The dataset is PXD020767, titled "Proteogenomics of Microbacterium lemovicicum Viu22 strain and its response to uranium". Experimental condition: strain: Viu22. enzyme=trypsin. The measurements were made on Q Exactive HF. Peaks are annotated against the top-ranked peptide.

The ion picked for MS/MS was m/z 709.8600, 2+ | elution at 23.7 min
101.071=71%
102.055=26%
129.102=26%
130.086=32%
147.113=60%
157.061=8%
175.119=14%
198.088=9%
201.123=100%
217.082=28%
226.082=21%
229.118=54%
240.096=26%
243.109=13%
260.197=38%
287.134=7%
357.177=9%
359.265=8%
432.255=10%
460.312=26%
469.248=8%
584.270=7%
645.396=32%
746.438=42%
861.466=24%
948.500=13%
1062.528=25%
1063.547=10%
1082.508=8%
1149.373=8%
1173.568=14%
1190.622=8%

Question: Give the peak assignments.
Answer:
mz,ion
101.071,Q immonium
102.055,E immonium
129.102,y1-H2O
130.086,y1-NH3
147.113,y1
201.123,a2
217.082,DT internal
229.118,b2
243.109,QN internal
260.197,y2
287.134,TGQ internal
357.177,b3
359.265,y3
460.312,y4
645.396,y6
746.438,y7
861.466,y8
948.500,y9
1173.568,y11-NH3

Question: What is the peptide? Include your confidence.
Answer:
1. VEQNSDTGQTVIK - high, 99%

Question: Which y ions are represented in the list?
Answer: y1, y2, y3, y4, y6, y7, y8 and y9.